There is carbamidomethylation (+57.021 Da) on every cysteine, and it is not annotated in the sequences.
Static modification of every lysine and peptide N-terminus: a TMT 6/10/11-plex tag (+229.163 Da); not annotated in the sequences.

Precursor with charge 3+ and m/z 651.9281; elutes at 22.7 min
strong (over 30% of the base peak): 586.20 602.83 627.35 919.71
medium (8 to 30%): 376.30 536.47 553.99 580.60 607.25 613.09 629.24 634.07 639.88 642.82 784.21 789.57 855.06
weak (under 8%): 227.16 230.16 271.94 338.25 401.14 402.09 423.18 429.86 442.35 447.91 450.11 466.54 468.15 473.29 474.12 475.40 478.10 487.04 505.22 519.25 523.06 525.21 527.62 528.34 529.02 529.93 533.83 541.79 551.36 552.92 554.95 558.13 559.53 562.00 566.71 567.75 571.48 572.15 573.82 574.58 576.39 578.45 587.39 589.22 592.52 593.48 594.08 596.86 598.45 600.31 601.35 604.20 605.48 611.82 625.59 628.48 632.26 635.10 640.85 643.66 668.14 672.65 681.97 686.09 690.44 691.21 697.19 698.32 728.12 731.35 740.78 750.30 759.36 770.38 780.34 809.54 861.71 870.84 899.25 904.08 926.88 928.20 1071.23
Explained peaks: 401.14: y3 | 475.40: b3 | 536.47: b9^2 | 580.60: b11-98^2 | 586.20: b10^2 | 601.35: b5-98 | 629.24: b11^2 | 697.19: y5 | 784.21: y6 | 855.06: b14^2 | 870.84: b15-98^2 | 899.25: b7 | 919.71: b15^2
Candidate sequences:
- SASS[+79.9663]GAEGDVSS[+79.9663]EREP (prob. 0.55)
- S[+79.9663]ASSGAEGDVSS[+79.9663]EREP (prob. 0.15)
- SAS[+79.9663]SGAEGDVSS[+79.9663]EREP (prob. 0.10)
The site of the modification is ambiguous.

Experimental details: Species of origin: Homo sapiens. Recorded for this sample: strain: HEK293T; material: cells; extract: phosphopeptide enrichment (Fe-NTA); fraction: 1. Proteolysis: trypsin. Measured on Orbitrap Fusion Lumos (CID). The fragment scans are low resolution (about ±0.5 m/z).